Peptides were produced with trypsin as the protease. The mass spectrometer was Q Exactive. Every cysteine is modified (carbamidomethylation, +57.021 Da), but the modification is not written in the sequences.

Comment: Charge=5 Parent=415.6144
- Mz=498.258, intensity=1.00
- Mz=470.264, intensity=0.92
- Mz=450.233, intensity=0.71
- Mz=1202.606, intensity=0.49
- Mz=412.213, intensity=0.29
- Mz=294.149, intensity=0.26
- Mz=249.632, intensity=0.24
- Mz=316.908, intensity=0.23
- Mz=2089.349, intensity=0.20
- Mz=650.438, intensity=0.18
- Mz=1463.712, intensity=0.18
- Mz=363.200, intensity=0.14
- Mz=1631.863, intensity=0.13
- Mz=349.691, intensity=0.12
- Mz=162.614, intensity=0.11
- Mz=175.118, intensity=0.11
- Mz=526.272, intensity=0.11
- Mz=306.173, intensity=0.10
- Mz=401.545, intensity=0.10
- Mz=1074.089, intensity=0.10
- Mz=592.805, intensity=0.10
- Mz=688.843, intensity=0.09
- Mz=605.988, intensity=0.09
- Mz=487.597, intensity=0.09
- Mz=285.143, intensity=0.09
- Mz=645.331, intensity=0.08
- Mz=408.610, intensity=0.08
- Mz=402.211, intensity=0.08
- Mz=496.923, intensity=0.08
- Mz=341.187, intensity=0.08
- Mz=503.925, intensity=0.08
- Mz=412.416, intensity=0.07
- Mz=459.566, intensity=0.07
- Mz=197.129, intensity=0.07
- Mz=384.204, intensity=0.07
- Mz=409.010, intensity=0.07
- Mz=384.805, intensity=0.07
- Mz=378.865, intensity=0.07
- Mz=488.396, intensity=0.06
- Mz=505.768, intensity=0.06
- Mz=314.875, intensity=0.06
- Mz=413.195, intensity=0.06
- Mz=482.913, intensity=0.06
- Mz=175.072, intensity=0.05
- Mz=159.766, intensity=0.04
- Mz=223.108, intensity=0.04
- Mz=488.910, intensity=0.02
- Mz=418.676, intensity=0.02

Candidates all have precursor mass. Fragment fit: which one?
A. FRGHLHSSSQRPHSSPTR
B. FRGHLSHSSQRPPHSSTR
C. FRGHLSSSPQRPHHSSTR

(C)

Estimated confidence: confident
Ions assigned: int. SS = 175.07; y1+ = 175.12; b4++ = 249.63; y5-H2O++ = 285.14; y5++ = 294.15; b5++ = 306.17; b6++ = 349.69; y3+ = 363.20; b7-H2O++ = 384.20; y10+++ = 401.55; precursor-NH3^5 = 412.21; precursor-NH3^5 isotope = 412.42; y4+ = 450.23; y12+++ = 459.57; a4+ = 470.26; b4+ = 498.26; y14+++ = 526.27; y10-H2O++ = 592.81; y11++ = 645.33; y12++ = 688.84; y10+ = 1202.61; y13+ = 1463.71